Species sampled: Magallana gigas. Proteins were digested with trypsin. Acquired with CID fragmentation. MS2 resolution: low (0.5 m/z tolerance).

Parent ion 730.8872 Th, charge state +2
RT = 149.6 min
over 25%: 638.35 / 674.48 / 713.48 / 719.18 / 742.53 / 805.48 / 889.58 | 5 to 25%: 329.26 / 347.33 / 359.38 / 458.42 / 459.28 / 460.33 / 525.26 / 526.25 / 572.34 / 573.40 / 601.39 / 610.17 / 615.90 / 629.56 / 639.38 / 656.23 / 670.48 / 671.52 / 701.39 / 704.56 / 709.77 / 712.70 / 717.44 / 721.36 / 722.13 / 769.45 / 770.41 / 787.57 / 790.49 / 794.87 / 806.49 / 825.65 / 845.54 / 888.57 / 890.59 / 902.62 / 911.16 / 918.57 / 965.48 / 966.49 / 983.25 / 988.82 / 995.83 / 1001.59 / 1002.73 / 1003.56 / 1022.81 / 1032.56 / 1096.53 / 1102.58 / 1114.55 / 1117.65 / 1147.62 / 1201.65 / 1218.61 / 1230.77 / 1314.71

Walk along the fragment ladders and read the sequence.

The neutral mass calculated from the precursor m/z 730.8872 and charge 2+ is 1459.760 Da.

y series from the C-terminal end, starting value H2O + H+ (19.018):
y? 347.33: +328.31 = a gap, left open
y? 460.33: +113.00 = L/I
y? 573.40: +113.07 = L/I
y? 674.48: +101.08 = T
y? 805.48: +131.00 = M
y? 918.57: +113.09 = L/I
y? 1032.56: +113.99 = N
y? 1147.62: +115.06 = D
y? 1218.61: +70.99 = A
What remains between the final y ion and the whole peptide (MH+)? 242.16 = tentatively E + L/I, or K/Q + N, order unknown

Reading the b ions from the N-terminus, with a proton (1.007) as the start:
b? 656.23: +655.22 = a gap, left open
b? 888.57: +232.34 = tentatively M + T, order unknown
b? 1001.59: +113.02 = L/I
b? 1114.55: +112.96 = L/I
b? 1314.71: +200.16 = tentatively A + E, or L/I + S, or T + V, order unknown
(MH+ - H2O) less the final b ion: 128.05 = K/Q

These steps get as far as (242.16 Da)ADNLMTLL(200.16 Da)(K/Q), leaving the gaps open. Each L may be isoleucine.

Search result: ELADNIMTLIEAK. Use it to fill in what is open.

242.16 = EL (calculated 242.127)
200.16 = EA (calculated 200.080)
Total: 1459.759 Da calculated, 1459.760 Da from the precursor.

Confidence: 0.99
Ion assignments: y7 = 805.48; b6-H2O = 638.35; y6 = 674.48; y11 = 1218.61; y4 = 460.33; precursor-H2O 2+ = 722.13; y8 = 918.57; y3 = 347.33; b6-H2O isotope = 639.38; y7 isotope = 806.49; y5 = 573.40; b6 = 656.23; b10-H2O = 1096.53; y9 = 1032.56; y10 = 1147.62; b10 = 1114.55; b12 = 1314.71; b5-H2O = 525.26; y11-NH3 = 1201.65; b9 = 1001.59; b7-H2O = 769.45; b8 = 888.57